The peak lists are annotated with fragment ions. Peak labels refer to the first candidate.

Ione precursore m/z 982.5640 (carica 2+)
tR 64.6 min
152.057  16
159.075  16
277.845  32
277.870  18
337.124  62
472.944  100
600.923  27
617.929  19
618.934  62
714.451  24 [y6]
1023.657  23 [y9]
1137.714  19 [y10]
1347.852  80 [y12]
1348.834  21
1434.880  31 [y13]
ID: INNSTSPINPLVINLVQK (prob. 90%)
PTMs: none
Formula: C87H150N24O27
Calculated mass: 1963.1102 Da
Mass error: +1.6 ppm
Bonds covered: 5 of 17
Order not fixed by the main ion series: I1-T5, P7-I8, P10-V12, I13-K18

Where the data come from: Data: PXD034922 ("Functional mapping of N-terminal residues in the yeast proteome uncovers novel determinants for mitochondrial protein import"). organism=Saccharomyces cerevisiae. Digestion of the proteins employed trypsin. Instrument and fragmentation method: Q Exactive, HCD.